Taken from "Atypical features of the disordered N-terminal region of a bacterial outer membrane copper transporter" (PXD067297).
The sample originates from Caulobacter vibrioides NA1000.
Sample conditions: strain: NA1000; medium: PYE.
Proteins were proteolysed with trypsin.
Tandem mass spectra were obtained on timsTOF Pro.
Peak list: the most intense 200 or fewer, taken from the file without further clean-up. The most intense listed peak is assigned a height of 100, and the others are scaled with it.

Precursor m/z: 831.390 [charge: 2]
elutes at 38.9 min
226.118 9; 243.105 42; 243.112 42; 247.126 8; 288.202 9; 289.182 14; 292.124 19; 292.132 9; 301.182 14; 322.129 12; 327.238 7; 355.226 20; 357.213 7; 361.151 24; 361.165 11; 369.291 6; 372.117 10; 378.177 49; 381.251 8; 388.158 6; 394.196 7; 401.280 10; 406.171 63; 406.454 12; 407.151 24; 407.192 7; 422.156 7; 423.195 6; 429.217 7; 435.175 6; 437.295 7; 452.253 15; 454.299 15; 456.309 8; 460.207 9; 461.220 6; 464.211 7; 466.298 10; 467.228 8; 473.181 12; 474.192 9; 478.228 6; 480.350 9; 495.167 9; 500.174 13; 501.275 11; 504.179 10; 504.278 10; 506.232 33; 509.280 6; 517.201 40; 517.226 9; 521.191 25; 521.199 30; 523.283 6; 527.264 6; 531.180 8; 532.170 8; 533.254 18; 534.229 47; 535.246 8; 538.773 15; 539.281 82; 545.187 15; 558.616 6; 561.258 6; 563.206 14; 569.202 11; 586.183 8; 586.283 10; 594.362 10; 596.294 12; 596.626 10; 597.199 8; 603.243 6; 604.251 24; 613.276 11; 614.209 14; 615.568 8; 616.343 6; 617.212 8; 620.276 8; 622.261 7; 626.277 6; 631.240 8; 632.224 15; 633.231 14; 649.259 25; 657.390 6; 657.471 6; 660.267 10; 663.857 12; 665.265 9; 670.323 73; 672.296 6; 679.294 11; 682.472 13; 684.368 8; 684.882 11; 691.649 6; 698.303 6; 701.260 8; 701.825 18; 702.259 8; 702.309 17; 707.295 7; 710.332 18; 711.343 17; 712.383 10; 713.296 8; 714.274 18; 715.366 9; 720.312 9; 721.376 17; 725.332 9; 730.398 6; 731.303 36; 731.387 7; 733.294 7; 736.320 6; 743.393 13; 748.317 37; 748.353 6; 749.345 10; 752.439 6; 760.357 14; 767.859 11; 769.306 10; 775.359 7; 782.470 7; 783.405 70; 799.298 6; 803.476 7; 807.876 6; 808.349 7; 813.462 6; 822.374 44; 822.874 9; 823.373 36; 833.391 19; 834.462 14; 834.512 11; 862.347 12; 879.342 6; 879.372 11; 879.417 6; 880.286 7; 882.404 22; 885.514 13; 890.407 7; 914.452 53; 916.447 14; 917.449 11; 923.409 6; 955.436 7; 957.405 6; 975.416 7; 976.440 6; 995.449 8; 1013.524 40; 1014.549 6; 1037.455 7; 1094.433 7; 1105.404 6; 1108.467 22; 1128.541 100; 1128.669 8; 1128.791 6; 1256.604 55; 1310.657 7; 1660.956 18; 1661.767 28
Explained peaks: y(3) = 289.182; y(4) = 452.253; y(5) = 539.281; y(6) = 670.323; y(7) = 783.405; y(8) = 914.452; y(9) = 1013.524; y(10) = 1128.541; y(11) = 1256.604; y(12)^2+ = 710.332; b(3) = 243.105; b(4) = 406.171; b(5) = 534.229; b(6) = 649.259; b(7) = 748.317; b(8) = 879.372; y(12)-NH3^2+ = 701.825; b(4)-H2O = 388.158; b(5)-NH3 = 517.201; b(6)-H2O = 631.240; b(6)-NH3 = 632.224; b(7)-NH3 = 731.303; b(8)-NH3 = 862.347; b(9)-NH3 = 975.416; a(4) = 378.177; a(5) = 506.232; precursor-H2O^2+ = 822.374; precursor = 1661.767; internal NYQD = 521.199; precursor-H2O^2+ isotope = 822.874
Proposed sequence: GANYQDVMIMSYAAK (secure, 99%)
Modified residues: none
Elemental formula: C72H112N18O23S2
Intensity explained: 43%
Bond coverage: 10 of 14
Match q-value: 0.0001
Protein match: Delta-aminolevulinic acid dehydratase (CCNA_01409, A0A0H3C809)
Organism: Caulobacter vibrioides
Neutral mass: 1660.765 Da